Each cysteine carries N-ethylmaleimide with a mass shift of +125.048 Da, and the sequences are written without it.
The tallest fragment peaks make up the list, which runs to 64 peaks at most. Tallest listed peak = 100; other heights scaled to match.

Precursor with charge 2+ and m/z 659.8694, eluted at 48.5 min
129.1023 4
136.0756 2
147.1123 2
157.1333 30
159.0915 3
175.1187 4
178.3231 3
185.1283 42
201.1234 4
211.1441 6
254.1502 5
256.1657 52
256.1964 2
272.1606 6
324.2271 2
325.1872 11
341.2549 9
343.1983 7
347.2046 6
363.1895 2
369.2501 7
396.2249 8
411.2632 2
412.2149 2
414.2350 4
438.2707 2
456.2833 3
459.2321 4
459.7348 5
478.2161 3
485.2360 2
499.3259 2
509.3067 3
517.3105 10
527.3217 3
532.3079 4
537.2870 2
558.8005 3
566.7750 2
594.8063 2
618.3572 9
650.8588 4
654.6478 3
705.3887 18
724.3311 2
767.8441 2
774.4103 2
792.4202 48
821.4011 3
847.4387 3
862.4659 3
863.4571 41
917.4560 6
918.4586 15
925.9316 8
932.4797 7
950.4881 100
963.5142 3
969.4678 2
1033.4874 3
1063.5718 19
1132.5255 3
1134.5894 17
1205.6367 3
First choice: LAALSASSTGLTAR (99%)
Mods: none
Calculated mass: 1317.7252 Da
Explained intensity: 75%
Observed mass: 1317.724 Da
Stretches of unproven order: G10-L11, T12-A13
Fragment annotation:
m/z 157.1333: a2
m/z 175.1187: y1
m/z 185.1283: b2
m/z 201.1234: internal-LS
m/z 254.1502: internal-ALS-H2O
m/z 256.1657: b3
m/z 272.1606: internal-ALS
m/z 341.2549: a4
m/z 343.1983: internal-AALS
m/z 347.2046: y3
m/z 369.2501: b4
m/z 438.2707: b5-H2O
m/z 456.2833: b5
m/z 499.3259: a6
m/z 509.3067: b6-H2O
m/z 517.3105: y5
m/z 527.3217: b6
m/z 558.8005: y12-H2O²⁺
m/z 618.3572: y6
m/z 650.8588: precursor-H2O²⁺
m/z 705.3887: y7
m/z 774.4103: y8-H2O
m/z 792.4202: y8
m/z 863.4571: y9
m/z 932.4797: y10-H2O
m/z 950.4881: y10
m/z 1063.5718: y11
m/z 1205.6367: y13

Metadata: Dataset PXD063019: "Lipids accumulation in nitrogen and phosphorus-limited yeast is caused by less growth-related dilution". Organisms in this study: Yarrowia lipolytica and Rhodotorula toruloides. Recorded for this sample: strain: IFO0880; material: cells; method: label-free data-dependent acquisition, Orbitrap Fusion Lumos. Protease used: trypsin. Ions fragmented via HCD.